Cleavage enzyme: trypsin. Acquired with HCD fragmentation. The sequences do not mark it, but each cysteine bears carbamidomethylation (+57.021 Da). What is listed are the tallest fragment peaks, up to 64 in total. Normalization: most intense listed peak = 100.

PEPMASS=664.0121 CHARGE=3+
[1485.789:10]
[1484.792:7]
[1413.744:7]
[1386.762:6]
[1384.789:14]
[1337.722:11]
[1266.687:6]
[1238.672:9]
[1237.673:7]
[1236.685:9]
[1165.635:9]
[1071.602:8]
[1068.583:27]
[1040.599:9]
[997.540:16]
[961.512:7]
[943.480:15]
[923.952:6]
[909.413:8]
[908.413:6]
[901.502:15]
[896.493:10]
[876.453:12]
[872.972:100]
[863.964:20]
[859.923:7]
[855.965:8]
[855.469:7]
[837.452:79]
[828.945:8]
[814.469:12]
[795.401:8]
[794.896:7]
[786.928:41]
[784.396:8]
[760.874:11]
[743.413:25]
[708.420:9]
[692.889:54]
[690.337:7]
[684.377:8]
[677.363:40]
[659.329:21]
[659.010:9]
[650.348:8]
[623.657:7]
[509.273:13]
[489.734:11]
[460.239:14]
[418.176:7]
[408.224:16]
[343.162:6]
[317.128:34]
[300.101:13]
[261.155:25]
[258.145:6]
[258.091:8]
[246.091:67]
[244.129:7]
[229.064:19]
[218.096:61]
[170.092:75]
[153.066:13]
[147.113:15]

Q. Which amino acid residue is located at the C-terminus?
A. That is lysine (K).

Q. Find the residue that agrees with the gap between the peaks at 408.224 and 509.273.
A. The peaks are 101.049 apart, matching threonine (T) with residue mass 101.048.

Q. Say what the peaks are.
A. 147.113 y1, 218.096 a2, 229.064 b2-NH3, 244.129 y2-NH3, 246.091 b2, 261.155 y2, 300.101 b3-NH3, 317.128 b3, 408.224 y3, 418.176 b4, 509.273 y4, 677.363 y6, 684.377 y14-NH3^2+, 692.889 y14^2+, 743.413 y15^2+, 786.928 y16^2+, 828.945 y17-NH3^2+, 837.452 y17^2+, 863.964 y18-H2O^2+, 872.972 y18^2+, 961.512 y10

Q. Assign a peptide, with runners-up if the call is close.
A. NMATSTPVARGGGLPATFNK
Estimated confidence: 99%

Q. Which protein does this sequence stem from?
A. Zinc finger protein 462 (ZNF462, Q96JM2), residues 987 to 1006.

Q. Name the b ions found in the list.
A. b2, b3 and b4.

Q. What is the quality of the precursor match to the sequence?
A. Calculated m/z 664.0107 implies an error of +2.1 ppm.